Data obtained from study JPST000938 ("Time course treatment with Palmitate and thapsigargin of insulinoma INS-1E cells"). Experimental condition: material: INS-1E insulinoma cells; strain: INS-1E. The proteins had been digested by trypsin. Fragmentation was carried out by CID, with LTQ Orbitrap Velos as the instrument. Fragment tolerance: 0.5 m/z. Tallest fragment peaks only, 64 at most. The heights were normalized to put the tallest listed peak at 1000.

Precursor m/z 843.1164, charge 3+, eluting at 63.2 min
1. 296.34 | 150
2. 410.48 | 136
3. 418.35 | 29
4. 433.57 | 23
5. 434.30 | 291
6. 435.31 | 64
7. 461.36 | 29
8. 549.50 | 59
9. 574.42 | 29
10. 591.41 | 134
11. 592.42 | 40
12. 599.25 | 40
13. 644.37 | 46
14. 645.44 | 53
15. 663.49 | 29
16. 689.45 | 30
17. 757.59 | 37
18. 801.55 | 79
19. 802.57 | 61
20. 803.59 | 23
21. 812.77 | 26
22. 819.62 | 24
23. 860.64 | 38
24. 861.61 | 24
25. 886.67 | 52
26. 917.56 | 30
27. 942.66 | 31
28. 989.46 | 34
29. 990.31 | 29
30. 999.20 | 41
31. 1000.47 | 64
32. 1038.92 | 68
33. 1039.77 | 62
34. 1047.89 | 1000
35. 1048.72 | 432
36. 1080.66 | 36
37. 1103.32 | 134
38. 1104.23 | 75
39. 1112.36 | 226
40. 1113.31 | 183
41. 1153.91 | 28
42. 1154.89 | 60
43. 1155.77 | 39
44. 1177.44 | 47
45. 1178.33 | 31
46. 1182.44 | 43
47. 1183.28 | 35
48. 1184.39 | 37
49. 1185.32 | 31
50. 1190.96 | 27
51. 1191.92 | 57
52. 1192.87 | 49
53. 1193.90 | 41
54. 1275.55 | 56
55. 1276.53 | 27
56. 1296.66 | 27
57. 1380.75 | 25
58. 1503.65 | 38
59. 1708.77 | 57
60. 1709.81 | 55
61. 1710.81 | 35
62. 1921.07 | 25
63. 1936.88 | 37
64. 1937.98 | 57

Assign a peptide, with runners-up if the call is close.
1. (itraq8)-EPLLENLTSEYDLDLFRR - 0.99

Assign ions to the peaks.
296.34	y(4)²⁺
410.48	y(6)²⁺
434.30	b(1)
435.31	b(1) iso1
549.50	y(8)²⁺
574.42	y(4)-NH3
591.41	y(4)
592.42	y(4) iso1
644.37	b(3)
689.45	y(5)-NH3
757.59	b(4)
801.55	y(6)-H2O
819.62	y(6)
886.67	b(5)
917.56	y(7)-NH3
942.66	y(15)²⁺
999.20	y(16)²⁺
1000.47	b(6)
1047.89	y(17)²⁺
1708.77	b(12)
1709.81	b(12) iso1
1936.88	b(14)